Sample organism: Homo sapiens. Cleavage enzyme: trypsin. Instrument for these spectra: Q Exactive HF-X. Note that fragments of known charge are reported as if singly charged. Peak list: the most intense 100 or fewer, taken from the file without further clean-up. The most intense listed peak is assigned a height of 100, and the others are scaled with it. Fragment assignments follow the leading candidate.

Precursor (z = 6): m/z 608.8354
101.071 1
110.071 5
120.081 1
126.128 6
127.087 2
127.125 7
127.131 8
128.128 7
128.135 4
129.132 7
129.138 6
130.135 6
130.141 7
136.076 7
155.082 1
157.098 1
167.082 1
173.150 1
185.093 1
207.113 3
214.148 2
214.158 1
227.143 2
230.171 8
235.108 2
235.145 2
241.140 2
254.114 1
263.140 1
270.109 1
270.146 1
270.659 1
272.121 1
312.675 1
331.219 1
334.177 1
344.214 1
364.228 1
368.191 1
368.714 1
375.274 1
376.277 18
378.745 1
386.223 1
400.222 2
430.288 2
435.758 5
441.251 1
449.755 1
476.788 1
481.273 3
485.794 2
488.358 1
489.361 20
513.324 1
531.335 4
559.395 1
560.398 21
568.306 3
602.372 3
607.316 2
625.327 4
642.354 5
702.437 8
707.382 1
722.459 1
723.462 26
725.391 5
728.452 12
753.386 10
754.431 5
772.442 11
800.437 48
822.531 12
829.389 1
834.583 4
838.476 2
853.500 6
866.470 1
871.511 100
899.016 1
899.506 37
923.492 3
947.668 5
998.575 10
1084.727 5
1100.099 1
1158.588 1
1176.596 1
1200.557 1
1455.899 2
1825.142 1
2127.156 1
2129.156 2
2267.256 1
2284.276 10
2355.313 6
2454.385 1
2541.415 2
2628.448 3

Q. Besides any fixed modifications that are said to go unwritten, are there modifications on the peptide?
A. Yes, report a TMT 6/10/11-plex tag on the N-terminus, a TMT 6/10/11-plex tag on K27 and a TMT 6/10/11-plex tag on K28.

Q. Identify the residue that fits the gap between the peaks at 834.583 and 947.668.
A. They sit 113.085 apart, and that matches leucine or isoleucine (L/I) (residue mass 113.084).

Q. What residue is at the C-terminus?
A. Lysine, written K.

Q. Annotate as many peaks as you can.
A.
  376.277 y1
  834.583 y3
  947.668 y4
  1084.727 y5
  1455.899 y8
  728.452 y8²⁺
  899.016 y11²⁺
  2284.276 y15
  2355.313 y16
  2454.385 y17
  2541.415 y18
  2628.448 y19
  344.214 b2
  481.273 b3
  241.140 b3²⁺
  568.306 b4
  625.327 b5
  753.386 b6
  866.470 b7
  923.492 b8
  2267.256 y15-NH3
  368.191 b6-H2O²⁺
  1176.596 b11-H2O
  725.391 a6
  838.476 a7
  254.114 PSS-H2O internal
  272.121 PSS internal
  101.071 imm. Q
  110.071 imm. H
  120.081 imm. F
  230.171 whole tag
  126.128 tag reporter
  127.125 tag reporter
  127.131 tag reporter
  128.128 tag reporter
  128.135 tag reporter
  129.132 tag reporter
  129.138 tag reporter
  130.135 tag reporter
  130.141 tag reporter

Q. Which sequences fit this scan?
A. (tmt)-GGHSGQLGPSSVAPSFRPEDELEHLTK(tmt)K(tmt)
ID confidence: 99%
Also possible: none close